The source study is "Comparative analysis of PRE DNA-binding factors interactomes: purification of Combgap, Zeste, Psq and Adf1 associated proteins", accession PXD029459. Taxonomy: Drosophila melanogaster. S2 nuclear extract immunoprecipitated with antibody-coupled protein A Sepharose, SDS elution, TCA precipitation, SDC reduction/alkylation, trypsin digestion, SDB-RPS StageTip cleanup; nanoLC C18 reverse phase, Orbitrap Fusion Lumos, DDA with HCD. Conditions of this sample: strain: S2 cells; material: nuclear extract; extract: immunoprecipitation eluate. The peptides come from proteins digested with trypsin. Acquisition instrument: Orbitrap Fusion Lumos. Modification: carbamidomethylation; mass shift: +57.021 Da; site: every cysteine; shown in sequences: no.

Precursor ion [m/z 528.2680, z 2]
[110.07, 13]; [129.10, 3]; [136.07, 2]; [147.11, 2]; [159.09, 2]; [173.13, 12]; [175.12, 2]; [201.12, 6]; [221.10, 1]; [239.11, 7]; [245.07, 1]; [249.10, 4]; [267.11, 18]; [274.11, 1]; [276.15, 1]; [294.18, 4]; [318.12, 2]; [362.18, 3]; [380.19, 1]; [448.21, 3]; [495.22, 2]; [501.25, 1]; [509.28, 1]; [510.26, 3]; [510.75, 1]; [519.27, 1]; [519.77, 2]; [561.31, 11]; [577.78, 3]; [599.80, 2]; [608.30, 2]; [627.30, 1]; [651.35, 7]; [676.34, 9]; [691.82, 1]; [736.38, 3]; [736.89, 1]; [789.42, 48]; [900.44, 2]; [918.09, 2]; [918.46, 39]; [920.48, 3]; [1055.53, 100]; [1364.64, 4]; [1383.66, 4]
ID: HELDLICR
How sure: 0.99
Calculated monoisotopic mass: 1054.5230 Da | Mass error: -1.4 ppm | Intensity explained: 76% | Backbone bonds with an ion: 6 of 7 | Protein match: Serine/threonine-protein phosphatase beta isoform (flw, P48462) | Residues: 238-245 | Species: Drosophila melanogaster | Neutral mass: 1054.521 Da
Peak identities:
175.12,y1
561.31,y4
676.34,y5
789.42,y6
918.46,y7
267.11,b2
380.19,b3
495.22,b4
608.30,b5
318.12,y2-NH3
249.10,b2-H2O
362.18,b3-H2O
239.11,a2
1055.53,prec
110.07,immonium H